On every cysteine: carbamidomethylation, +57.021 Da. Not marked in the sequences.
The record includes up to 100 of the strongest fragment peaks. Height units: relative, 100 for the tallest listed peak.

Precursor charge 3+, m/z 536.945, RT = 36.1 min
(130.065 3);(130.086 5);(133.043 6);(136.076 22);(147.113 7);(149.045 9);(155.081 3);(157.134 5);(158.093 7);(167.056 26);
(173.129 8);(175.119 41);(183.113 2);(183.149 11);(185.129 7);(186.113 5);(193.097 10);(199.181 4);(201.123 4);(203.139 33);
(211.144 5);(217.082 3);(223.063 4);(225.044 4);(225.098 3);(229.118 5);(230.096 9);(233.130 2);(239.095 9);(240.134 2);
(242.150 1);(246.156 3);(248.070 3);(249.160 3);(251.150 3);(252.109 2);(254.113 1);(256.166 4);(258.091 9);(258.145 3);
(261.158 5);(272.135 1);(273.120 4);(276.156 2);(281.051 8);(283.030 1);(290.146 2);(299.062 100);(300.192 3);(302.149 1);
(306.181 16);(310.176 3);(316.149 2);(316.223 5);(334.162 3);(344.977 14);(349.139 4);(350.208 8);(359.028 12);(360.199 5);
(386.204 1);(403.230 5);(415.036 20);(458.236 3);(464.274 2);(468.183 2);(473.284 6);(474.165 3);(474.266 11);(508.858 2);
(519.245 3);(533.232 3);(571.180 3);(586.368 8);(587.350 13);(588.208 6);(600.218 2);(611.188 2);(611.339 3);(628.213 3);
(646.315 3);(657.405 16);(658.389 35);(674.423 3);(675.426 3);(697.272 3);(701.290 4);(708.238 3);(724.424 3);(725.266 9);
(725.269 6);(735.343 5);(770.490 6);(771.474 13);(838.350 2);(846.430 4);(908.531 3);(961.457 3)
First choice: LPCSENHLALALN[Deamidated]R
Estimated confidence: high
Mods: deamidation on N13; Chemical formula: C68H113N21O22S; Cleavages seen: 9 of 13; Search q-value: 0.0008; Species: Equus caballus; Observed mass: 1607.813 Da; Residues whose order the peaks leave open: L1-P2, C3-N6
Annotation: imm(C(cam)) = 133.043 | y1-NH3+ = 158.093 | y1+ = 175.119 | a2+ = 183.149 | b2+ = 211.144 | int ALA = 256.166 | y2-H2O+ = 272.135 | y2-NH3+ = 273.120 | y2+ = 290.146 | y3-NH3+ = 386.204 | y3+ = 403.230 | int SENH = 468.183 | int PCSE = 474.165 | y4+ = 474.266 | y5+ = 587.350 | int PCSEN = 588.208 | y6+ = 658.389 | b6+ = 701.290 | int PCSENH = 725.266 | y7+ = 771.474 | b7+ = 838.350 | y8+ = 908.531

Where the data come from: The material is from Equus caballus. The sample: material: synovial fluid; health: healthy; collection: post mortem, abattoir; extract: ProteoMiner low-abundance protein enrichment, on-bead tryptic digest. Digestion of the proteins employed trypsin. Acquisition instrument: Q Exactive.